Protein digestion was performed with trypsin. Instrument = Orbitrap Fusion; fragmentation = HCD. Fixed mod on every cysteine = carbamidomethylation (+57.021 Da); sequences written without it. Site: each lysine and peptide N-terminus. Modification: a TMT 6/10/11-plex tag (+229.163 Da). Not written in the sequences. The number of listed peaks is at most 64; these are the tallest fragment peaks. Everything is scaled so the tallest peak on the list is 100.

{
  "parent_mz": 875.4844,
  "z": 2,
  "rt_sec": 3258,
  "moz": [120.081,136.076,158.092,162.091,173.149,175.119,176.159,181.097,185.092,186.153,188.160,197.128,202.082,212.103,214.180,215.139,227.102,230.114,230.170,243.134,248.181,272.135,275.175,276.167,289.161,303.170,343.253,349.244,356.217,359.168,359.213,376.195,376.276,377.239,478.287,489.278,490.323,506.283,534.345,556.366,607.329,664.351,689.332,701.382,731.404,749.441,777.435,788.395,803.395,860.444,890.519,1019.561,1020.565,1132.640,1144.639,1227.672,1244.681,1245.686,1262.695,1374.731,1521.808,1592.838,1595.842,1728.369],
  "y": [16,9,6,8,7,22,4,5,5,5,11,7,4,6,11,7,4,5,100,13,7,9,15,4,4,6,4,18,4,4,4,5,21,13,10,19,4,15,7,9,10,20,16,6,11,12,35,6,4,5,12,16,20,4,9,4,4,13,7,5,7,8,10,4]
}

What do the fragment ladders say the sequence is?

The neutral mass is 1748.954 Da for the 2+ precursor at m/z 875.4844.

y ions read from the C-terminal end; the starting point is water plus a proton (19.018):
y1 175.119: +156.101 = R
y2 289.161: +114.042 = N
y3 376.195: +87.034 = S
y4 489.278: +113.083 = L/I
y6 731.404: +242.126 = a gap that may be E + L/I (this step gives no order)
y7 860.444: +129.040 = E
y? 1244.681: +384.237 = unidentified residues
MH+ - last y ion: 505.28 = a gap that may be E + F, after taking off the terminal +229.16 (this step gives no order)

Stepping through the b ions from the N-terminus, beginning from a proton (1.007):
b1 377.239: +376.232 = F with the terminal +229.16
b2 506.283: +129.044 = E
b3 607.329: +101.046 = T
b4 664.351: +57.022 = G
b5 777.435: +113.084 = L/I
b6 890.519: +113.084 = L/I
b7 1019.561: +129.042 = E
b8 1132.640: +113.079 = L/I

Between the cleavages of b 1132.640 and y 489.278, by the precursor mass: 129.05 = E

matched_peptide = FETGLIELELSNR; calculated_mass = 1748.951 Da. These steps cannot tell L from I.

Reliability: 99%
Ions assigned: {"230.170": "cleaved tag", "777.435": "b5", "175.119": "y1", "664.351": "b4", "489.278": "y4", "349.244": "a1", "120.081": "F immonium", "1019.561": "b7", "506.283": "b2", "377.239": "b1", "890.519": "b6", "749.441": "a5", "731.404": "y6", "478.287": "a2", "607.329": "b3", "272.135": "y2-NH3", "158.092": "y1-NH3", "376.195": "y3", "860.444": "y7", "1132.640": "b8", "289.161": "y2", "359.168": "y3-NH3", "1244.681": "y11", "356.217": "int(LIE)"}